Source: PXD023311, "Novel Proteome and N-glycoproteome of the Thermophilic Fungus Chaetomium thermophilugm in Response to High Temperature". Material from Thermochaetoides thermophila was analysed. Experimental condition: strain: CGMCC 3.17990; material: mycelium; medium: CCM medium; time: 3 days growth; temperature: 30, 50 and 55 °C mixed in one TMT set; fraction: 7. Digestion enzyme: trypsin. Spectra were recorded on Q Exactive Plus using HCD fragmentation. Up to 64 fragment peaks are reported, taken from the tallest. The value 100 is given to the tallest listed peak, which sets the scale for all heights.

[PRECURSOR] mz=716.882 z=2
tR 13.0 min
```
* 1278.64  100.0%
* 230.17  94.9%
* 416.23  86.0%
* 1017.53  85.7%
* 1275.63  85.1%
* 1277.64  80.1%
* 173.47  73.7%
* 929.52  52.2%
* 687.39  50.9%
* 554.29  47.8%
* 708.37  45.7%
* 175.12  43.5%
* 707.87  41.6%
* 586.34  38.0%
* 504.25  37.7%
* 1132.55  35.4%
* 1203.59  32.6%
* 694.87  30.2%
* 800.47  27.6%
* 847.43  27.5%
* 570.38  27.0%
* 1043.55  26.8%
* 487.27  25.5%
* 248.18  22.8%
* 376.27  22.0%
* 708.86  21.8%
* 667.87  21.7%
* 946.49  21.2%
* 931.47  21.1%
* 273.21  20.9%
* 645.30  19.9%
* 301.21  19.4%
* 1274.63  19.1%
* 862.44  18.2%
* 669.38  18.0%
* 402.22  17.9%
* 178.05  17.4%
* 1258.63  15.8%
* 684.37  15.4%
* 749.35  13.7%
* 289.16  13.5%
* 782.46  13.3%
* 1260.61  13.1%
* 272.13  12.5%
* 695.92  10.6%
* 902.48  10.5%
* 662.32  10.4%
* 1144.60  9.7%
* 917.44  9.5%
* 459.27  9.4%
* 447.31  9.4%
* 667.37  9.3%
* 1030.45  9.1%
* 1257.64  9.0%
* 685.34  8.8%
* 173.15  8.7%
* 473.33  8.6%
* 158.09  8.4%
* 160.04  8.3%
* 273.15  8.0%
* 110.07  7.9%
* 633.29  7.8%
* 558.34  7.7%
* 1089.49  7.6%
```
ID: (+229.16)-AN(+0.98)AVTIENTNR - very strong, 99%
Formula: C56[13C]4H102N17[15N]O22
Matched intensity: 51%
Backbone bonds with an ion: 10 of 10
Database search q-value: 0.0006
Protein: Adenylyl cyclase-associated protein (CTHT_0034130, G0S645)
Taxon: Chaetomium thermophilum
Order not shown by the fragments: none
Assignments:
m/z 230.17: intact tag
m/z 416.23: b(2)+
m/z 1017.53: y(9)+
m/z 929.52: b(7)+
m/z 687.39: b(5)+
m/z 708.37: p-NH3++
m/z 175.12: y(1)+
m/z 707.87: p-H2O++
m/z 586.34: b(4)+
m/z 504.25: y(4)+
m/z 1132.55: y(10)+
m/z 800.47: b(6)+
m/z 847.43: y(7)+
m/z 1043.55: b(8)+
m/z 487.27: b(3)+
m/z 946.49: y(8)+
m/z 273.21: a(1)+
m/z 301.21: b(1)+
m/z 669.38: b(5)-H2O+
m/z 1258.63: b(10)+
m/z 289.16: y(2)+
m/z 782.46: b(6)-H2O+
m/z 272.13: y(2)-NH3+
m/z 1144.60: b(9)+
m/z 459.27: a(3)+
m/z 158.09: y(1)-NH3+
m/z 633.29: y(5)+
m/z 558.34: a(4)+